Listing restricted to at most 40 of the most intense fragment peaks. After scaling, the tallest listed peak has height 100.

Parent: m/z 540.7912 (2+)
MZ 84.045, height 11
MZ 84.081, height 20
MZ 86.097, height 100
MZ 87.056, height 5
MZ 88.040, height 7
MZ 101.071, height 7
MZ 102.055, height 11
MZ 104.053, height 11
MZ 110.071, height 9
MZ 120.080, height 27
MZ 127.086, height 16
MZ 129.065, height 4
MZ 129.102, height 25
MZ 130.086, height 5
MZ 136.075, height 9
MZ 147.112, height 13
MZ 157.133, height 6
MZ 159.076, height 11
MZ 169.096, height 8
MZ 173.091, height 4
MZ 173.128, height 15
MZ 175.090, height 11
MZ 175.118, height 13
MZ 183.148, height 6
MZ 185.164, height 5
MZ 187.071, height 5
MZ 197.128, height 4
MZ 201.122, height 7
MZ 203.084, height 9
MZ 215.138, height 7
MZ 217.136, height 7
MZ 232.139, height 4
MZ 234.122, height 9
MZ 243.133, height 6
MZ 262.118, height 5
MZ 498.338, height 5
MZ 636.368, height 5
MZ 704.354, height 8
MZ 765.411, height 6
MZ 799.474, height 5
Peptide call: AMIEVINYK, 0.99
Molecular formula: C49H81N11O14S | Theoretical neutral mass: 1079.5685 Da | Precursor error: -0.6 ppm | Protein's organism: Sparus aurata | Observed mass: 1079.568 Da | Order not shown by the fragments: A1-M2, V5-Y8
Ion assignments:
84.045 E-18 immonium
84.081 K-17 immonium
86.097 L/I immonium
87.056 N immonium
102.055 E immonium
104.053 M immonium
129.102 y1-18
130.086 y1-17
136.075 Y immonium
147.112 y1
175.090 a2
203.084 b2
636.368 y5
765.411 y6

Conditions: Biological source: Sparus aurata. Experimental condition: material: skin mucus; treatment: hypoxia. Proteins were cut into peptides with trypsin. MS used: Q Exactive.